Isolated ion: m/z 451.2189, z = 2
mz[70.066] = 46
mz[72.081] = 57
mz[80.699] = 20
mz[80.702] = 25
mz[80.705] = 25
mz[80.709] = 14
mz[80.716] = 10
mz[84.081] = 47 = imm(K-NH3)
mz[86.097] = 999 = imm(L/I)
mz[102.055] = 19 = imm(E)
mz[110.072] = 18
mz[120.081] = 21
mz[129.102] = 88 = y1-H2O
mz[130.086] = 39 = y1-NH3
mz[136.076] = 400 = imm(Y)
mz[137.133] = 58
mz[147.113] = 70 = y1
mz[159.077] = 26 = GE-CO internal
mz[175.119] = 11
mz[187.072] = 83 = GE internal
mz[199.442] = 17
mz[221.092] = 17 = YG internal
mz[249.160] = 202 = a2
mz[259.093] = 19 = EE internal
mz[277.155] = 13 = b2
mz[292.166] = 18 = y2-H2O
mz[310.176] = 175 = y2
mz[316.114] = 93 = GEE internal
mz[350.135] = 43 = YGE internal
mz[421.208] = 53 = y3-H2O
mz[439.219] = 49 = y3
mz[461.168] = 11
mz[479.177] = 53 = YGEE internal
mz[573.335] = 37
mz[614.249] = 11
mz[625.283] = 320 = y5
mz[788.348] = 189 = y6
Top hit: IYGEEYK (prob. 99%)
Formula: C42H60N8O14
Calculated monoisotopic mass: 900.4229 Da
Mass error: +0.4 ppm
Intensity explained: 89%
Cleavages seen: 5 of 6
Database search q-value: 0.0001
Species: Schistosoma mansoni
Neutral mass: 900.423 Da
Order not shown by the fragments: G3-E4

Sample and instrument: This sample is of Schistosoma mansoni origin. The sample: material: esophageal fragment; time: adult, 45 days after mouse infection. Cleavage enzyme: trypsin.